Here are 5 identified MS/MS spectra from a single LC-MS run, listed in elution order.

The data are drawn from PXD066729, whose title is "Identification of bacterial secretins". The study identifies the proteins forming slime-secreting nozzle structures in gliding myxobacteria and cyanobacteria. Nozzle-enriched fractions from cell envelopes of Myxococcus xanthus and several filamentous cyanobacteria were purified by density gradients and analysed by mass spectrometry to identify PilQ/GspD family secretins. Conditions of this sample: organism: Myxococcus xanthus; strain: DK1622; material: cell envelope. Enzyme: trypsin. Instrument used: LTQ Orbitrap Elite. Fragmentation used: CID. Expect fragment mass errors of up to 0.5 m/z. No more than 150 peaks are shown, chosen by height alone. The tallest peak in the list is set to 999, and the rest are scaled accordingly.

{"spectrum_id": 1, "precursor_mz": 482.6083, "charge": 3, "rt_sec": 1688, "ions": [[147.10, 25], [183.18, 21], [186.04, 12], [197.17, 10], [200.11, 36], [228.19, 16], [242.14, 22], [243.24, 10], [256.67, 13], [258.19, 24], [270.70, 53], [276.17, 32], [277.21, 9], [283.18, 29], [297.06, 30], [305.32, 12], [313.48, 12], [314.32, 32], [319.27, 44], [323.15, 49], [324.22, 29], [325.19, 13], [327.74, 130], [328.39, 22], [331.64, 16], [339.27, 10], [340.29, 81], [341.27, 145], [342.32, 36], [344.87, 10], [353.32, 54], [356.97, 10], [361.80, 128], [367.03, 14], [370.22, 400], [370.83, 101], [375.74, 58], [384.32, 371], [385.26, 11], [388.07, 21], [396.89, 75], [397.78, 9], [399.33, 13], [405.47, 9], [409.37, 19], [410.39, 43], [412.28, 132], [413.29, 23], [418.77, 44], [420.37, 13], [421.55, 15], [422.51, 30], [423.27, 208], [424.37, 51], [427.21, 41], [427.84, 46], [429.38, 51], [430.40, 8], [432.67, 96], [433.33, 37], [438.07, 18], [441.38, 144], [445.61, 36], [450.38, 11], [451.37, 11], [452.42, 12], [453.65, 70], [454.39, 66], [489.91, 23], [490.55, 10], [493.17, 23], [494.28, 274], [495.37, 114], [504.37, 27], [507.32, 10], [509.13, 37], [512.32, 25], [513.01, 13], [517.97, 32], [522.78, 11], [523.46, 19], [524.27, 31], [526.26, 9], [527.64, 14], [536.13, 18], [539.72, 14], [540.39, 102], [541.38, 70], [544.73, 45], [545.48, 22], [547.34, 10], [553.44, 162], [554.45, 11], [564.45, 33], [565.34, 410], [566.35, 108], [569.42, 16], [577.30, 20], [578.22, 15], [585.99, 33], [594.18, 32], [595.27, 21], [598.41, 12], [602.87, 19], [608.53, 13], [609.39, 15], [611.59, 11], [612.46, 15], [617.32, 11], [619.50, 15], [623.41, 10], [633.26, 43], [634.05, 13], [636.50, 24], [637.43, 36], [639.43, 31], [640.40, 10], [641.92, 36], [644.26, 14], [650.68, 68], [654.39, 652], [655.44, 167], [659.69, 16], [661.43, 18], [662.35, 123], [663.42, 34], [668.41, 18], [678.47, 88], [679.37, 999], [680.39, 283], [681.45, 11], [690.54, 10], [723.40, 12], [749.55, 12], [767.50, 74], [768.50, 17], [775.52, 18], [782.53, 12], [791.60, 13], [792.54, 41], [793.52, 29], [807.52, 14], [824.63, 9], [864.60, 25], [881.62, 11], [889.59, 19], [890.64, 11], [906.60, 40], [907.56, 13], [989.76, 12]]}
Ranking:
1) KLVAQNLNAAFQ[Deamidated]K [0.99]
Formula: C65H108N18O19 | Share of listed intensity explained: 60% | Protein: Protein transporter, outer bacterial membrane secretin (Secretin) family (MXAN_3106, Q1D7R4) | Protein positions: 163-175
Ion assignments: 147.10 is y1, 276.17 is y2, 423.27 is y3, 494.28 is y4, 565.34 is y5, 679.37 is y6, 340.29 is y6^2, 792.54 is y7, 396.89 is y7^2, 517.97 is y9^2, 553.44 is y10^2, 242.14 is b2, 341.27 is b3, 412.28 is b4, 540.39 is b5, 654.39 is b6, 327.74 is b6^2, 767.50 is b7, 384.32 is b7^2, 441.38 is b8^2, 585.99 is b11^2, 258.19 is y2-H2O, 662.35 is y6-NH3, 413.29 is b4 iso1, 424.37 is y3 iso1, 495.37 is y4 iso1, 566.35 is y5 iso1, 655.44 is b6 iso1, 663.42 is y6-NH3 iso1, 680.39 is y6 iso1, 768.50 is b7 iso1

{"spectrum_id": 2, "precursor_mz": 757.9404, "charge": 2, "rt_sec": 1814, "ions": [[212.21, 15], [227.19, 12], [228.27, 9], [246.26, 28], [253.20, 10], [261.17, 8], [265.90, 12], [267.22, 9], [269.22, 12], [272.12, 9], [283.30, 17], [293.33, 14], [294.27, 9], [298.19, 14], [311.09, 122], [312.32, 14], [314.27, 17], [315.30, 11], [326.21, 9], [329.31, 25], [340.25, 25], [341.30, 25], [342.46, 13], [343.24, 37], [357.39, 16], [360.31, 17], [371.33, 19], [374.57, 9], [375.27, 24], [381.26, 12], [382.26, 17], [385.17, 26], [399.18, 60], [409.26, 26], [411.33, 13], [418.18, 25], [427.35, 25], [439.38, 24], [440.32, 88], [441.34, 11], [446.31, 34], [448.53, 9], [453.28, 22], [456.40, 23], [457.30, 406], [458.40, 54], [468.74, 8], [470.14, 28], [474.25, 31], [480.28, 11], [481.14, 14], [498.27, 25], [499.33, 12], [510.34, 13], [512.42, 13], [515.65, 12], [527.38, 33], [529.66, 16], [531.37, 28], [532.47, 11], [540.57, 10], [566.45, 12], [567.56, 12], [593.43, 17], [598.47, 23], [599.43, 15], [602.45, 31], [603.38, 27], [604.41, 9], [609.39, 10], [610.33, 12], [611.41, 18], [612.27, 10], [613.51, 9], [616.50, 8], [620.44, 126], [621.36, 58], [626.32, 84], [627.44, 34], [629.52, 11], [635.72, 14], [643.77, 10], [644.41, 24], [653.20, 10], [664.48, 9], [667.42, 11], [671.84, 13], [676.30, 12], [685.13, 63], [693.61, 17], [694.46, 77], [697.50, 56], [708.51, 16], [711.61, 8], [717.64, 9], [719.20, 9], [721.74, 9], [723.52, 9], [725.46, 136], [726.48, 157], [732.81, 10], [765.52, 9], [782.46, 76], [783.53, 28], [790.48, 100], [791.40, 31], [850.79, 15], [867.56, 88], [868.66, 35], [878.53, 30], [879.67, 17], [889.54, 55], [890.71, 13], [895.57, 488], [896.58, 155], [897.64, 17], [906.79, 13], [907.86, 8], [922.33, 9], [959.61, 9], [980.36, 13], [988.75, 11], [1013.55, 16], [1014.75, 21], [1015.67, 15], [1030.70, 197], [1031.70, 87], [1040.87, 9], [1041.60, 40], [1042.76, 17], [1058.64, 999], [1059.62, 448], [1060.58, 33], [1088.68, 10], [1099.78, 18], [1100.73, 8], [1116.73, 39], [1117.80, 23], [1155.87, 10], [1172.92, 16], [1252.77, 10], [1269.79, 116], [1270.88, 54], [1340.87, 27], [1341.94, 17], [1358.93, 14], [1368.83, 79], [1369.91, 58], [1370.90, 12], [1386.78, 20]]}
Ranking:
1) RIEQVVGLYPNVK [0.99]
Formula: C69H115N19O19 | Share of listed intensity explained: 68% | Protein: Protein transporter, outer bacterial membrane secretin (Secretin) family (MXAN_3106, Q1D7R4) | Protein positions: 140-152 | Specificity: one end was not made by the enzyme
Ion assignments: 246.26 is y2, 457.30 is y4, 620.44 is y5, 790.48 is y7, 889.54 is y8, 1116.73 is y10, 399.18 is b3, 527.38 is b4, 626.32 is b5, 725.46 is b6, 782.46 is b7, 895.57 is b8, 1058.64 is b9, 1269.79 is b11, 1368.83 is b12, 343.24 is y3-NH3, 440.32 is y4-NH3, 602.45 is y5-H2O, 878.53 is b8-NH3, 1041.60 is b9-NH3, 598.47 is a5, 697.50 is a6, 867.56 is a8, 1030.70 is a9, 441.34 is y4-NH3 iso1, 458.40 is y4 iso1, 621.36 is y5 iso1, 627.44 is b5 iso1, 783.53 is b7 iso1, 791.40 is y7 iso1, 879.67 is b8-NH3 iso1, 890.71 is y8 iso1, 896.58 is b8 iso1, 1042.76 is b9-NH3 iso1, 1059.62 is b9 iso1, 1117.80 is y10 iso1, 1270.88 is b11 iso1, 1369.91 is b12 iso1

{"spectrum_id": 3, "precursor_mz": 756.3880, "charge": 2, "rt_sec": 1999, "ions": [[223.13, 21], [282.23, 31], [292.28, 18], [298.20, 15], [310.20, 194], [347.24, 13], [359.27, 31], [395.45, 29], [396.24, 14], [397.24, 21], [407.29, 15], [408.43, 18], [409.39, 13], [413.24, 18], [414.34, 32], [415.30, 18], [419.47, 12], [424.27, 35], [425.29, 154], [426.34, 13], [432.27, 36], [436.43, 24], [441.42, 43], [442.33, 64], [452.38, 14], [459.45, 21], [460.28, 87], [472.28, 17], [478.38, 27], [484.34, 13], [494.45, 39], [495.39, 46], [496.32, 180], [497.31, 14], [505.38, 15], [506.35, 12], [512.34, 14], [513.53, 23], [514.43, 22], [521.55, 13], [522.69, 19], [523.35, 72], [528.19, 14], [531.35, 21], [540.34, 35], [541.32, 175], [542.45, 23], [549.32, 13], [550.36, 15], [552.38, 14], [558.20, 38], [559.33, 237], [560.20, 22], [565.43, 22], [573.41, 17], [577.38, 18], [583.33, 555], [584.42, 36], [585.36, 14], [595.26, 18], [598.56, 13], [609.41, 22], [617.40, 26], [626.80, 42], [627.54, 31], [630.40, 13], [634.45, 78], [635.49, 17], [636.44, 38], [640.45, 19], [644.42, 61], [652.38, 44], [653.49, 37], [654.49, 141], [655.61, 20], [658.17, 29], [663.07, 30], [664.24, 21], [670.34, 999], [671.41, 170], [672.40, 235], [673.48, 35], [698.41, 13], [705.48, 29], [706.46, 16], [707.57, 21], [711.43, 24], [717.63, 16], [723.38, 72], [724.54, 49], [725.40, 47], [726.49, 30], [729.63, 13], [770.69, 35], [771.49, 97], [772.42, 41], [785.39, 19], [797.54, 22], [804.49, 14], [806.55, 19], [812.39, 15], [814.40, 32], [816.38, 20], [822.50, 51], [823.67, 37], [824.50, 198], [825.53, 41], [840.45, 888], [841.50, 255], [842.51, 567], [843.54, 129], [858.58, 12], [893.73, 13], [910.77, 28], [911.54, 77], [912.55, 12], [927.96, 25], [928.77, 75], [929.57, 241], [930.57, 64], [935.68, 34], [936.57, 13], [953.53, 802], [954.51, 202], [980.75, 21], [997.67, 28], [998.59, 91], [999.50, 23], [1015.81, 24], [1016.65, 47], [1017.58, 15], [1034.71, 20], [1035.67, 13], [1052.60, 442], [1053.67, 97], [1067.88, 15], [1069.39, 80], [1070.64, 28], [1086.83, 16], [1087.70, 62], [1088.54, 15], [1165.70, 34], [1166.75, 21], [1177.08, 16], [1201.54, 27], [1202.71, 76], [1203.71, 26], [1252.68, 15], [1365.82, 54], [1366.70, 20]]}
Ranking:
1) GSN[Deamidated]SLVIVASSADYK [0.90]
Formula: C65H106N16O25 | Share of listed intensity explained: 77% | Protein: General secretion pathway protein D (gspD, Q1D9E0) | Protein positions: 404-418
Ion assignments: 310.20 is y2, 425.29 is y3, 496.32 is y4, 583.33 is y5, 670.34 is y6, 840.45 is y8, 953.53 is y9, 1052.60 is y10, 1165.70 is y11, 460.28 is b5, 559.33 is b6, 672.40 is b7, 771.49 is b8, 842.51 is b9, 929.57 is b10, 1016.65 is b11, 1087.70 is b12, 1202.71 is b13, 1365.82 is b14, 652.38 is y6-H2O, 723.38 is y7-H2O, 822.50 is y8-H2O, 442.33 is b5-H2O, 541.32 is b6-H2O, 654.49 is b7-H2O, 824.50 is b9-H2O, 911.54 is b10-H2O, 998.59 is b11-H2O, 1070.64 is b12-NH3, 432.27 is a5, 531.35 is a6, 644.42 is a7, 426.34 is y3 iso1, 497.31 is y4 iso1, 542.45 is b6-H2O iso1, 560.20 is b6 iso1, 584.42 is y5 iso1, 655.61 is b7-H2O iso1, 671.41 is y6 iso1, 673.48 is b7 iso1, 772.42 is b8 iso1, 841.50 is y8 iso1, 843.54 is b9 iso1, 930.57 is b10 iso1, 954.51 is y9 iso1, 1017.58 is b11 iso1, 1053.67 is y10 iso1, 1088.54 is b12 iso1, 1166.75 is y11 iso1, 1203.71 is b13 iso1, 1366.70 is b14 iso1

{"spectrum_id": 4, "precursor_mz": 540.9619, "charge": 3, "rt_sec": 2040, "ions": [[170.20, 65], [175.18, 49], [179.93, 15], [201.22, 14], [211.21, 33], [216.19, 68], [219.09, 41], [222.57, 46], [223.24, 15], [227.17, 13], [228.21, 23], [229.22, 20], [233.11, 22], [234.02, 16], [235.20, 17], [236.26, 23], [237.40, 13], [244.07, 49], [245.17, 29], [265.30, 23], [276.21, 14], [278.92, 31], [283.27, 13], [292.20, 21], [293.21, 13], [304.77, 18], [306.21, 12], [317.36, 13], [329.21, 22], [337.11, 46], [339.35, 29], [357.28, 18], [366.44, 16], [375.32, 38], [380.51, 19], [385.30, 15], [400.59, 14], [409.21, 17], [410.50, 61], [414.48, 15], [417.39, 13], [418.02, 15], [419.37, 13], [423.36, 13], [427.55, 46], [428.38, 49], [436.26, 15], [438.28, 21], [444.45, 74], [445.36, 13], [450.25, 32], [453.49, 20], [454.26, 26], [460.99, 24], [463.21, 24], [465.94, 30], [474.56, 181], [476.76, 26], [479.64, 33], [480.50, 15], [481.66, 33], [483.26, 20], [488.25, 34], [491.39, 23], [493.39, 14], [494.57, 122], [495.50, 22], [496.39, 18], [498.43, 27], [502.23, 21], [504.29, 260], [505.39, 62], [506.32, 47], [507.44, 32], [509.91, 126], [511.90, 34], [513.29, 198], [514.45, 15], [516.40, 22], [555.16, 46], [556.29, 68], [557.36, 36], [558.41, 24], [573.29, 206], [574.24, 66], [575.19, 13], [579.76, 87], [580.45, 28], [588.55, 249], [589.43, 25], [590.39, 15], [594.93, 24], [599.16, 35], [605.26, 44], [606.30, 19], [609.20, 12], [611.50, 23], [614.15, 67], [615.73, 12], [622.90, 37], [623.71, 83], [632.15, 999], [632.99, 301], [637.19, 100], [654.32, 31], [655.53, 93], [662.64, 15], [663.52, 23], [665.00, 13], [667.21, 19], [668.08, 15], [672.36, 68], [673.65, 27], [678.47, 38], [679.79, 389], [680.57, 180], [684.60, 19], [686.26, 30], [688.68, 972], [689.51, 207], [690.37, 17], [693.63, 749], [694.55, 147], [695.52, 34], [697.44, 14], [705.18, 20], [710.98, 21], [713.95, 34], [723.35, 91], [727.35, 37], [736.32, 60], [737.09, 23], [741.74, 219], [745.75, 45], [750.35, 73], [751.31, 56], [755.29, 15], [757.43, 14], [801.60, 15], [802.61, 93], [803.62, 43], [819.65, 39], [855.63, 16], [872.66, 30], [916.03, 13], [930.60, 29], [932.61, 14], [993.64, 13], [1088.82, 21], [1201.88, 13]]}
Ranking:
1) MILSEVQ[Deamidated]FVEIRR [0.85]
2) something unlisted [0.15]
Formula: C72H121N19O21S | Share of listed intensity explained: 29% | Protein: Protein transporter, outer bacterial membrane secretin (Secretin) family (MXAN_3106, Q1D7R4) | Protein positions: 227-239
Ion assignments: 175.18 is y1, 444.45 is y3, 573.29 is y4, 819.65 is y6, 632.15 is y10^2, 688.68 is y11^2, 623.71 is y10-H2O^2, 637.19 is b11-H2O^2, 655.53 is y5-NH3 or b6-H2O, 802.61 is b7 or y6-NH3, 574.24 is y4 iso1

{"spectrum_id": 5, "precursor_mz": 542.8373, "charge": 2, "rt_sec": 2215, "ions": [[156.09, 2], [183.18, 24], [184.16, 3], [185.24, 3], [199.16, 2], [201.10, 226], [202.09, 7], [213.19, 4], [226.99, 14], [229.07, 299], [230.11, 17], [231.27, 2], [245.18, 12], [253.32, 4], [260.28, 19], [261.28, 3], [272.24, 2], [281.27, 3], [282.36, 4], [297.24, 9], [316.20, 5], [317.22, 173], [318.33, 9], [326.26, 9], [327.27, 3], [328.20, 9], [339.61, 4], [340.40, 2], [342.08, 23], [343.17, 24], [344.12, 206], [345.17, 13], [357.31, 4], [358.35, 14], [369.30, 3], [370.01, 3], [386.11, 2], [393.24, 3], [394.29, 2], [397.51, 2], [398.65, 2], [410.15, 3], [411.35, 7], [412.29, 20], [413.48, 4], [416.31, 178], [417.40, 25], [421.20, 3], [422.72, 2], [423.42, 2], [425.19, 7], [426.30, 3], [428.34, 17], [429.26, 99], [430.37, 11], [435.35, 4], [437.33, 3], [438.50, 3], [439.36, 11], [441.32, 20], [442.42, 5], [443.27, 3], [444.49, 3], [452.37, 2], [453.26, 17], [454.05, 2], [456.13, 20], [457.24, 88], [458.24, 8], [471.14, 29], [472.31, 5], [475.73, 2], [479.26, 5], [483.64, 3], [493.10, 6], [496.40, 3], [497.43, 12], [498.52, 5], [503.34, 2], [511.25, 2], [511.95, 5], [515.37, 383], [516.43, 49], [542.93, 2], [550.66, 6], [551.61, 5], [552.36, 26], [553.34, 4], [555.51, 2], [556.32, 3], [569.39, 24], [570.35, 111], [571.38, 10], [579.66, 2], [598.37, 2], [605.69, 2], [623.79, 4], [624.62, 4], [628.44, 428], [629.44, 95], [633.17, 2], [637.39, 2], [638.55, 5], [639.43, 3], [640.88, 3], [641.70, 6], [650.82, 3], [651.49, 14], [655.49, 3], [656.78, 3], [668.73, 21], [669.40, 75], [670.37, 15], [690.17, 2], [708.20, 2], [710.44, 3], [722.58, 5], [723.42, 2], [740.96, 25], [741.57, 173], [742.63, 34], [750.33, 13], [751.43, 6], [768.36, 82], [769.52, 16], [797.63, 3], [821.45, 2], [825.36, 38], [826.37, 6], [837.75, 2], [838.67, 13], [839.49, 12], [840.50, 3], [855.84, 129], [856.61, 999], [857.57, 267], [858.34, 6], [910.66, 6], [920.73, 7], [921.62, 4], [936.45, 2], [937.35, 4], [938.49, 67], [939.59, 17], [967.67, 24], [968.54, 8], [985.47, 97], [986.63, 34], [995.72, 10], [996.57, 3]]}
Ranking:
1) VEN[Deamidated]LLVVGIK [0.99]
Formula: C50H89N11O15 | Share of listed intensity explained: 83% | Protein: Protein transporter, outer bacterial membrane secretin (Secretin) family (MXAN_3106, Q1D7R4) | Protein positions: 216-225
Ion assignments: 317.22 is y3, 416.31 is y4, 515.37 is y5, 628.44 is y6, 741.57 is y7, 856.61 is y8, 985.47 is y9, 229.07 is b2, 344.12 is b3, 457.24 is b4, 570.35 is b5, 669.40 is b6, 768.36 is b7, 825.36 is b8, 938.49 is b9, 967.67 is y9-H2O, 552.36 is b5-H2O, 201.10 is a2, 429.26 is a4, 417.40 is y4 iso1, 458.24 is b4 iso1, 516.43 is y5 iso1, 571.38 is b5 iso1, 629.44 is y6 iso1, 670.37 is b6 iso1, 742.63 is y7 iso1, 769.52 is b7 iso1, 826.37 is b8 iso1, 857.57 is y8 iso1, 939.59 is b9 iso1, 968.54 is y9-H2O iso1, 986.63 is y9 iso1